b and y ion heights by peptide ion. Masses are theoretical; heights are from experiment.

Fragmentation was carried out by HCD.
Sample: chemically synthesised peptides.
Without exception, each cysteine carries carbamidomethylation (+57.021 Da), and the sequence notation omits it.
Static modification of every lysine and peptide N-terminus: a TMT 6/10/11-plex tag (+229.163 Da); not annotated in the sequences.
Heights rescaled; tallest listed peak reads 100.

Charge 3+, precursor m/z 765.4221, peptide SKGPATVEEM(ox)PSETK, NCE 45
317.202	11	b1
337.734	8	b2++
366.244	25	b3++
376.276	52	y1
395.729	2	y5++
414.771	8	b4++
450.289	63	b5++
477.323	61	y2
500.813	100	b6++
550.347	39	b7++
606.366	30	y3
614.869	57	b8++
674.460	14	b2
679.390	18	b9++
693.398	41	y4
731.482	13	b3
790.451	60	y5
899.571	14	b5
1000.619	18	b6
1099.688	5	b7
1228.730	8	b8
1357.773	3	b9

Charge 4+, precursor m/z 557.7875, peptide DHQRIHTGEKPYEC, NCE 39
179.048	72	y1
241.632	2	b2++
305.661	1	b3++
308.091	9	y2
339.524	5	b6+++
345.197	40	b1
373.207	2	b7+++
383.712	17	b4++
392.214	9	b8+++
435.228	14	b9+++
440.254	9	b5++
471.154	3	y3
482.256	5	b2
508.783	24	b6++
554.314	100	b10+++
559.307	2	b7++
568.207	10	y4
586.665	8	b11+++
587.818	9	b8++
610.315	3	b3
641.020	21	b12+++
652.339	34	b9++
684.034	13	b13+++
766.416	2	b4
925.465	2	y5
1303.670	1	b9

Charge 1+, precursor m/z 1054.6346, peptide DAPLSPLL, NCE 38
245.186	6	y2
342.239	17	y3
345.197	100	b1
416.234	95	b2
429.271	6	y4
513.287	50	b3
626.371	51	b4
639.408	2	y6
713.403	35	b5
810.456	2	b6
923.540	3	b7

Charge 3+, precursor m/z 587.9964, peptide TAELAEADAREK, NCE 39
331.218	23	b1
366.732	100	y4++
376.276	27	y1
402.255	22	b2
424.245	1	y5++
459.764	6	y6++
505.318	35	y2
524.285	1	y7++
531.298	76	b3
559.804	2	y8++
629.335	1	b10++
644.382	53	b4
661.419	1	y3
680.867	2	y10++
715.419	38	b5
732.457	16	y4
844.461	16	b6
847.484	2	y5
915.498	4	b7
918.521	3	y6
1030.525	16	b8
1047.563	4	y7
1101.562	4	b9
1118.600	8	y8
1231.684	4	y9
1360.727	2	y10

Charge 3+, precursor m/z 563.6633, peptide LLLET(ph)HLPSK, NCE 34
280.684	8	y3++
337.226	1	y4++
343.254	2	b1
376.276	8	y1
456.338	3	b2
463.308	6	y2
508.773	12	b6++
560.361	100	y3
565.315	2	b7++
569.422	4	b3
673.445	6	y4
698.465	7	b4